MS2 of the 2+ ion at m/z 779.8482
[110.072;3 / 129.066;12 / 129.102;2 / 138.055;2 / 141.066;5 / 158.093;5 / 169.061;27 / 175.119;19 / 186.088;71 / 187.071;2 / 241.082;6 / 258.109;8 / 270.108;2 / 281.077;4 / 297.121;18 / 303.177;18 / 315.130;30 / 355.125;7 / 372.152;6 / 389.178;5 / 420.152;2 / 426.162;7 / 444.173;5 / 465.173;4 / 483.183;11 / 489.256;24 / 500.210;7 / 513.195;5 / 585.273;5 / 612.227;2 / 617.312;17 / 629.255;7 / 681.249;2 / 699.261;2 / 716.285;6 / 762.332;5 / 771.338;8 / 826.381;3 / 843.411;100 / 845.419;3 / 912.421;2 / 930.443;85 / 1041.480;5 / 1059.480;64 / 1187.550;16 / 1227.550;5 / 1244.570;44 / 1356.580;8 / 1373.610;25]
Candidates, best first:
* GQEGQESPEQWQR, 99%
Mods: none; Calculated mass: 1557.6808 Da; Protein's organism: Mus musculus; Measured neutral mass: 1557.682 Da
Ion assignments:
158.093	a2
169.061	b2-NH3
175.119	y1
186.088	b2
187.071	int. EG
258.109	int. QE
297.121	b3-H2O
303.177	y2
315.130	b3
355.125	b4-NH3
372.152	b4
444.173	int. EGQE
483.183	b5-NH3
489.256	y3
500.210	b5
585.273	y9-H2O^2
612.227	b6-NH3
617.312	y4
629.255	b6
699.261	b7-NH3
716.285	b7
771.338	prec-NH3^2
826.381	y6-NH3
843.411	y6
930.443	y7
1041.480	y8-H2O
1059.480	y8
1187.550	y9
1227.550	y10-NH3
1244.570	y10
1356.580	y11-NH3
1373.610	y11

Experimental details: Biological source: Mus musculus. Conditions of this sample: material: brain. Cleaved with trypsin. Measured on Q Exactive.